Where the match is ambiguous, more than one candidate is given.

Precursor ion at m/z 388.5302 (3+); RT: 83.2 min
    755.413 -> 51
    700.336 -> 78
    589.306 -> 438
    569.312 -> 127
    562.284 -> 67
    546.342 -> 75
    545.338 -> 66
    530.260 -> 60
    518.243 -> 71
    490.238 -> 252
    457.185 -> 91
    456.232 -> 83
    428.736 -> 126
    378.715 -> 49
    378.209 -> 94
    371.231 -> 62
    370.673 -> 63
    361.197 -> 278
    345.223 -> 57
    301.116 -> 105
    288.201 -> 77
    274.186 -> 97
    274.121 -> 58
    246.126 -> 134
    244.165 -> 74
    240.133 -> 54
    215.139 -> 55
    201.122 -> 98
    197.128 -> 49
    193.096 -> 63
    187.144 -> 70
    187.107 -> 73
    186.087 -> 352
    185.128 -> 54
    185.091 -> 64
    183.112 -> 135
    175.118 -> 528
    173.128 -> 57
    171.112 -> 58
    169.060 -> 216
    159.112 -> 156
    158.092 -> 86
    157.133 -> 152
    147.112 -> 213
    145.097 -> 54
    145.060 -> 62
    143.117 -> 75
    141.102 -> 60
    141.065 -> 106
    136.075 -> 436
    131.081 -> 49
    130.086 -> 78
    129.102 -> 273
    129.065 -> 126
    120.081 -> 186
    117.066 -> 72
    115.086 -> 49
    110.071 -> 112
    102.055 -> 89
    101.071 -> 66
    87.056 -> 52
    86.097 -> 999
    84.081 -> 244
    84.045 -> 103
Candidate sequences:
  SGYTSVISH[Carbamidomethyl]R, 0.75
Neutral mass: 1162.569 Da
Explained peaks: immonium L/I 86.10; immonium H 110.07; a_2 117.07; immonium Y 136.08; b_2 145.06; y_1-NH3 158.09; y_1 175.12; y_6++ 378.21; y_7++ 428.74; y_3 456.23; y_9-NH3++ 530.26; y_4 569.31; y_6 755.41

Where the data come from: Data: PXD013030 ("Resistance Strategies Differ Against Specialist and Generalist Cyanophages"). The sample: organism: Synechococcus; treatment: cyanophage infection. The proteins were cleaved with trypsin. The instrument was Q Exactive, and the fragmentation method was HCD.